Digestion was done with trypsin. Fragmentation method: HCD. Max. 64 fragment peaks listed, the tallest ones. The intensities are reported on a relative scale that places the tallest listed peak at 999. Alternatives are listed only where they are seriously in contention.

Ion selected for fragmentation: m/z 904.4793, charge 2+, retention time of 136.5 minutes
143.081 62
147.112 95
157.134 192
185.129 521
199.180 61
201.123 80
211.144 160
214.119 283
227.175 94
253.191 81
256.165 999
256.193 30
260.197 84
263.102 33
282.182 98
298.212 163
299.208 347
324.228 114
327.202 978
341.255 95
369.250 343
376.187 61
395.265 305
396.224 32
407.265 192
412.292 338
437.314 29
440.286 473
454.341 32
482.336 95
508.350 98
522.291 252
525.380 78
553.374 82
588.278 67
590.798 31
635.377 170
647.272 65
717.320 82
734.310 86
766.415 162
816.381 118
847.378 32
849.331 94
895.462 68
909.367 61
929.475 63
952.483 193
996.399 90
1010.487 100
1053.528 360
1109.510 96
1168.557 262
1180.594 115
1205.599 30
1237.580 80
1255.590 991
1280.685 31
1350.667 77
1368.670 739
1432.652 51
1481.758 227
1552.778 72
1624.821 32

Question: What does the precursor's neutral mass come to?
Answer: First m/z − 1.00728, then × 2: 1806.944 Da.

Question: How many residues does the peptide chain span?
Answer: 17 residues.

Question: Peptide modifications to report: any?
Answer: No, none to report.

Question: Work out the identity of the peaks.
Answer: 143.081 (internal-AA), 147.112 (y1), 157.134 (a2), 185.129 (b2), 199.180 (internal-LL-CO), 201.123 (internal-LS), 214.119 (internal-AAA), 227.175 (internal-LL), 256.165 (b3), 260.197 (y2), 263.102 (internal-DF), 298.212 (internal-ALL), 299.208 (a4), 327.202 (b4), 369.250 (internal-AALL), 376.187 (internal-LDF), 407.265 (y3), 412.292 (a5), 440.286 (b5), 522.291 (y4), 525.380 (a6), 553.374 (b6), 635.377 (y5), 766.415 (y6), 895.462 (y7), 952.483 (y8), 1053.528 (y9), 1168.557 (y10), 1237.580 (y11-H2O), 1255.590 (y11), 1350.667 (y12-H2O), 1368.670 (y12), 1481.758 (y13), 1552.778 (y14)

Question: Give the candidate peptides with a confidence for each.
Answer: LAAALLSDTGEMLDFIK - 99%